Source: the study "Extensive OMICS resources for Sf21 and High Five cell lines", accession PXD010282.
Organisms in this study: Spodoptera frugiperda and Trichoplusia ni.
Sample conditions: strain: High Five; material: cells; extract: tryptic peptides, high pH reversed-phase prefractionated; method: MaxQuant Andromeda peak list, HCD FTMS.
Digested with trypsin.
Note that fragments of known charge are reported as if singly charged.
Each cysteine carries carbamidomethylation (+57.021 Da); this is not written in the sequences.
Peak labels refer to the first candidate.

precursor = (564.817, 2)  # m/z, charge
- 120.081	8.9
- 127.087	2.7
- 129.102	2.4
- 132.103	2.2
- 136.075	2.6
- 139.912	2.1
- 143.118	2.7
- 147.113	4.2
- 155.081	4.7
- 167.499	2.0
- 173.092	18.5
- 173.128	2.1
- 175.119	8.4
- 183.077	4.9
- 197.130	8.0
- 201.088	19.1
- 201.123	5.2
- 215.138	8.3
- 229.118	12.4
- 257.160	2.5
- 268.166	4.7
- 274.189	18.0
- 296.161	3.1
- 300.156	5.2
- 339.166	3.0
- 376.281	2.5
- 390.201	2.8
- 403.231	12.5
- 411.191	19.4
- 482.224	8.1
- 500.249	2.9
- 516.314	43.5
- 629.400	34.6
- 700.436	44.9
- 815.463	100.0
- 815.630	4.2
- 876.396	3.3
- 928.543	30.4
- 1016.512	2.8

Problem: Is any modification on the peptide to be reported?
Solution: None.

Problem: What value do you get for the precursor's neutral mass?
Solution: 1127.619 Da, obtained as 2 × (m/z − 1.00728).

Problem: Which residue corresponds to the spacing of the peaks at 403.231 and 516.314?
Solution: Between the peaks lies a gap of 113.083, matching leucine or isoleucine (L/I), for which the residue mass is 113.084.

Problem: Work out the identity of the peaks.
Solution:
175.119,y1 +R
274.189,y2 +V
403.231,y3 +E
516.314,y4 +L
629.400,y5 +I
700.436,y6 +A
815.463,y7 +D
928.543,y8 +I
201.088,b2 +EA
257.160,y2-NH3
183.077,b2-H2O
296.161,b3-H2O
411.191,b4-H2O
482.224,b5-H2O
173.092,a2
201.123,int. ID-CO
229.118,int. ID
300.156,int. AID

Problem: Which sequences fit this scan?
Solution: EAIDAILEVR - 99%

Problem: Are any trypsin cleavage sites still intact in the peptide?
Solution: No.

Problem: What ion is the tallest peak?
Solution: m/z 815.463 is y7: the last 7 residues (DAILEVR), charge 1+.

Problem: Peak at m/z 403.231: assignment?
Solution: For m/z 403.231, the assignment is y3: the last 3 residues (EVR), charge 1+.

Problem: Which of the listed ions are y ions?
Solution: y1, y2, y3, y4, y5, y6, y7 and y8.